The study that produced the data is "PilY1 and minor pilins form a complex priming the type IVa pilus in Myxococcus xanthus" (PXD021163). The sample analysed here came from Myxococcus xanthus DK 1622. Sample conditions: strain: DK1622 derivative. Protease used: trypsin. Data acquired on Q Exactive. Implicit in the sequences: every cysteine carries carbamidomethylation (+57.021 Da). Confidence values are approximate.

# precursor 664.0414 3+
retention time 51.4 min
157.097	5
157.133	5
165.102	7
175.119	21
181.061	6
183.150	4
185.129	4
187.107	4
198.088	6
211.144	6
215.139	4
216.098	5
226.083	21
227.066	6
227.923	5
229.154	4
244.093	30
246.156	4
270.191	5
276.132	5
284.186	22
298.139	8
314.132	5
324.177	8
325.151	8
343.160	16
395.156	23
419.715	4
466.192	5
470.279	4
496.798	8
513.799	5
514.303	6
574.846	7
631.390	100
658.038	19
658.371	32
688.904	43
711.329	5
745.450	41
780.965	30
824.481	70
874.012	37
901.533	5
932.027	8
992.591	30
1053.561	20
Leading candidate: QDVSALDLRPPNPVLSLR [0.99]
PTMs: none; Monoisotopic mass: 1989.1007 Da; Precursor mass error: +0.8 ppm; Explained intensity: 75%; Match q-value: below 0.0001; Protein: Lipoprotein (MXAN_1243, Q1DCX1); Protein positions: 128-145; Precursor neutral mass: 1989.102 Da; Order taken from the database: Q1-D2, P10-L17
Peak annotations: [(157.133, "int AL-CO"), (175.119, "y1"), (185.129, "int AL"), (187.107, "int VS"), (216.098, "a2"), (226.083, "b2-H2O"), (227.066, "b2-NH3"), (244.093, "b2"), (270.191, "y2-H2O"), (325.151, "b3-H2O"), (343.160, "b3"), (496.798, "y9^2"), (574.846, "y10^2"), (631.390, "y11^2"), (658.038, "precursor-H2O^3"), (658.371, "precursor-NH3^3"), (688.904, "y12^2"), (711.329, "b7-H2O"), (745.450, "y13^2"), (780.965, "y14^2"), (824.481, "y15^2"), (874.012, "y16^2"), (992.591, "y9")]